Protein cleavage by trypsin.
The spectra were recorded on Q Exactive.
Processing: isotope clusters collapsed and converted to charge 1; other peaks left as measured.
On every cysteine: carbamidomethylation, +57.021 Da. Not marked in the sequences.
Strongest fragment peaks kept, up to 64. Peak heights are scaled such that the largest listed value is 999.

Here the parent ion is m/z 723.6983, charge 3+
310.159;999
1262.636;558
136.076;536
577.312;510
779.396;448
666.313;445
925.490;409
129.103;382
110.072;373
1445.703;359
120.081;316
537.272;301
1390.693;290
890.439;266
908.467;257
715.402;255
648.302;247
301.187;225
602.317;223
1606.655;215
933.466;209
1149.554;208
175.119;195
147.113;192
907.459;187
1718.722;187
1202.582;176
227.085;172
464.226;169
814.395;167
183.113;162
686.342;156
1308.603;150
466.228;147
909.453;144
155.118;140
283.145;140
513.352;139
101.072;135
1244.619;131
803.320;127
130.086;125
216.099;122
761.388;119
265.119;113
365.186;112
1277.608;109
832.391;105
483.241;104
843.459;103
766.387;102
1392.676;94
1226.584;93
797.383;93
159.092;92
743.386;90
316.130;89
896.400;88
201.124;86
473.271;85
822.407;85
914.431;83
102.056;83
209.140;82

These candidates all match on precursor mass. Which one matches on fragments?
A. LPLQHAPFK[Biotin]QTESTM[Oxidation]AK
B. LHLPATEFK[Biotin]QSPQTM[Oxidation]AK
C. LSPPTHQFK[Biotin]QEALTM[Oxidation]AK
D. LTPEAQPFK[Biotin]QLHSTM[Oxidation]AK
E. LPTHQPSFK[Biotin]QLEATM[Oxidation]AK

Choice E (LPTHQPSFK[Biotin]QLEATM[Oxidation]AK). The counts of b and y ions that match are 3 for A, 3 for B, 10 for C, 3 for D and 12 for E.

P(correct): 90%
Peak identities: Imm-Q (101.07), Imm-E (102.06), Imm-H (110.07), Imm-F (120.08), y1-H2O (129.10), y1-NH3 (130.09), y1 (147.11), y2-NH3 (201.12), y3-CH4SO (301.19), y3 (365.19), int. PTHQ (464.23), y4 (466.23), y5-CH4SO (473.27), y5 (537.27), b5 (577.31), y6-CH4SO (602.32), y6-H2O (648.30), y6 (666.31), y7-CH4SO (715.40), b7-H2O (743.39), b7 (761.39), y7 (779.40), int. PSFK[Biotin]Q (814.40), y8-CH4SO (843.46), y8 (907.46), b8 (908.47), b9-H2O (1244.62), b9 (1262.64), b10 (1390.69)